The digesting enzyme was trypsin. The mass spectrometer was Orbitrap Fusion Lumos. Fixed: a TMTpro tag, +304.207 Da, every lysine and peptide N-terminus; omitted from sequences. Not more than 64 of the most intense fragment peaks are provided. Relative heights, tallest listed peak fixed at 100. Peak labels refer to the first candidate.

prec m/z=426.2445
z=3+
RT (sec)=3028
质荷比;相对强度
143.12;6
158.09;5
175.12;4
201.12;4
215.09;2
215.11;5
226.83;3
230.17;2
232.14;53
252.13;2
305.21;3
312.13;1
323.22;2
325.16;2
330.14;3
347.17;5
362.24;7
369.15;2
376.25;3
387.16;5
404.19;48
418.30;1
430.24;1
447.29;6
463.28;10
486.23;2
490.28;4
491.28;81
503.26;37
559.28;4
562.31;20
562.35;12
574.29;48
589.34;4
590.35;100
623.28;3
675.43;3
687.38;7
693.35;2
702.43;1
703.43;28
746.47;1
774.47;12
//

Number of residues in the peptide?
It has 10 residues.

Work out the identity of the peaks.
y1 at 175.12, y2 at 232.14, y3 at 347.17, y4 at 404.19, y5 at 503.26, y5++ at 252.13, y6 at 574.29, y7 at 687.38, b1 at 362.24, b2 at 491.28, b3 at 590.35, b4 at 703.43, b5 at 774.47, y1-NH3 at 158.09, y2-NH3 at 215.11, y3-NH3 at 330.14, y4-NH3 at 387.16, y5-NH3 at 486.23, a2 at 463.28, a3 at 562.35, a4 at 675.43, a5 at 746.47, cleaved tag at 305.21

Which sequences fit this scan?
GEVLAVGN[Deamidated]GR, probability 99%